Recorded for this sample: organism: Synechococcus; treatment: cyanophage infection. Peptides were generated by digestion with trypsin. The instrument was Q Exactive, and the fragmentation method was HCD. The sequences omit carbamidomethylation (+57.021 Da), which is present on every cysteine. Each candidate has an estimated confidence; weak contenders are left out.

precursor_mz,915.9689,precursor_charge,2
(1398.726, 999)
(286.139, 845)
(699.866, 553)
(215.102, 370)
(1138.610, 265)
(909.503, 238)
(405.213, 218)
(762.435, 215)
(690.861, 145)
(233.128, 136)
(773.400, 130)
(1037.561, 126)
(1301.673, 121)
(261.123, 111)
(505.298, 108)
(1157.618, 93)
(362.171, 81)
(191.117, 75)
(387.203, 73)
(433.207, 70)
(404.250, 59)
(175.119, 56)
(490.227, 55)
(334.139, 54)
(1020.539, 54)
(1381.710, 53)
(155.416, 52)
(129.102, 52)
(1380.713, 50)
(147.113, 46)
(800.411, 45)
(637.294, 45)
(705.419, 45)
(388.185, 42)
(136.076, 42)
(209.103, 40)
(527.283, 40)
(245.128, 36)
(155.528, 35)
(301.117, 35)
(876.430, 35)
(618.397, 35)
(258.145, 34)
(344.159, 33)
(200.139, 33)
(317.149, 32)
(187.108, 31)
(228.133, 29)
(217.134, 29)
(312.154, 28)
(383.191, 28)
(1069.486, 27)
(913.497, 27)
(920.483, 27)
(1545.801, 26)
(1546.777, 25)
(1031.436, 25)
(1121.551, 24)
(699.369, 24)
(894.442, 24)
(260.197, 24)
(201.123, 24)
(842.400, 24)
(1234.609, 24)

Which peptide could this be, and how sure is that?
VDAFPYTQFGSITGSLK, 0.99

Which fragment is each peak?
y1-18: 129.102
immonium Y: 136.076
y1: 147.113
a2: 187.108
int. SI: 201.123
b2: 215.102
int. FP-28: 217.134
int. PY-28: 233.128
int. FP: 245.128
a3: 258.145
y2: 260.197
int. PY: 261.123
b3: 286.139
int. DAF: 334.139
int. PYT-18: 344.159
int. PYT: 362.171
y4: 404.250
a4: 405.213
b4: 433.207
int. PYTQ: 490.227
y5: 505.298
int. PYTQF: 637.294
y13-18^2: 690.861
y13^2: 699.866
y7: 705.419
y8: 762.435
y14^2: 773.400
y15-17^2: 800.411
y9: 909.503
y10-17: 1020.539
y10: 1037.561
y11: 1138.610
y12: 1301.673
y13-18: 1380.713
y13-17: 1381.710
y13: 1398.726
y14: 1545.801

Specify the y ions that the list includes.
y1, y2, y4, y5, y7, y8, y9, y10, y11, y12, y13 and y14.

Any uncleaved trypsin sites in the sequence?
Zero.